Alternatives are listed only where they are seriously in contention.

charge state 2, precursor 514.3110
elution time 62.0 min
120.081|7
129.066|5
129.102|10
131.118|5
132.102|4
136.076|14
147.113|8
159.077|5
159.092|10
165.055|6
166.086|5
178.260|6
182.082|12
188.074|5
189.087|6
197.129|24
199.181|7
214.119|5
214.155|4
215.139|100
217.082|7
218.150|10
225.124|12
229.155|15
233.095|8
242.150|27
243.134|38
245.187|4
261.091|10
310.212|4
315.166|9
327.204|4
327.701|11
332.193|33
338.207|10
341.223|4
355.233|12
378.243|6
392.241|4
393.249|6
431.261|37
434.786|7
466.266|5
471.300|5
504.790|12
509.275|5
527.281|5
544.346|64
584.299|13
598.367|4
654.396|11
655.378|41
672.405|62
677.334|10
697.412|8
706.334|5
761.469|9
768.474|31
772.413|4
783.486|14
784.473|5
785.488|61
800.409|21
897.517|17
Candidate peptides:
1. EIIQLVNAK - 99%
Matched intensity: 60%
Cleavages seen: 7 of 8
Source protein: 3-hydroxy-3-methylglutaryl-coenzyme A reductase (HMGCR, P04035)
Protein positions: 466-474
Protein's organism: Homo sapiens
Measured neutral mass: 1026.607 Da
Stretches of unproven order: E1-I2
Peak identities:
120.081|7 <unknown>
129.066|5 <unknown>
129.102|10 <y1-H2O>
131.118|5 <unknown>
132.102|4 <unknown>
136.076|14 <unknown>
147.113|8 <y1>
159.077|5 <unknown>
159.092|10 <unknown>
165.055|6 <unknown>
166.086|5 <unknown>
178.260|6 <unknown>
182.082|12 <unknown>
188.074|5 <unknown>
189.087|6 <unknown>
197.129|24 <unknown>
199.181|7 <unknown>
214.119|5 <int VN>
214.155|4 <int IQ-CO>
215.139|100 <a2>
217.082|7 <unknown>
218.150|10 <y2>
225.124|12 <b2-H2O>
229.155|15 <unknown>
233.095|8 <unknown>
242.150|27 <int IQ>
243.134|38 <b2>
245.187|4 <unknown>
261.091|10 <unknown>
310.212|4 <unknown>
315.166|9 <y3-NH3>
327.204|4 <int LVN>
327.701|11 <unknown>
332.193|33 <y3>
338.207|10 <b3-H2O>
341.223|4 <unknown>
355.233|12 <int IIQ>
378.243|6 <unknown>
392.241|4 <unknown>
393.249|6 <y7 2+>
431.261|37 <y4>
434.786|7 <unknown>
466.266|5 <b4-H2O>
471.300|5 <unknown>
504.790|12 <unknown>
509.275|5 <unknown>
527.281|5 <unknown>
544.346|64 <y5>
584.299|13 <unknown>
598.367|4 <unknown>
654.396|11 <unknown>
655.378|41 <y6-NH3>
672.405|62 <y6>
677.334|10 <unknown>
697.412|8 <unknown>
706.334|5 <unknown>
761.469|9 <unknown>
768.474|31 <unknown>
772.413|4 <unknown>
783.486|14 <unknown>
784.473|5 <unknown>
785.488|61 <y7>
800.409|21 <unknown>
897.517|17 <unknown>

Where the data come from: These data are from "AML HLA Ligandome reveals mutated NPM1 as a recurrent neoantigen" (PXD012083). Sample: Homo sapiens. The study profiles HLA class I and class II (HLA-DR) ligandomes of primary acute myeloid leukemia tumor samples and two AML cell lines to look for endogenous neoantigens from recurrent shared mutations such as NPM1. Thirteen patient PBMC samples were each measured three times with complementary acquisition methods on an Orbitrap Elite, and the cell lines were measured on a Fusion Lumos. Experimental condition: clinical group: acute myeloid leukemia; extract: HLA-bound peptides (immunoprecipitation). These are peptides measured without any protease digest. Fragmentation | HCD.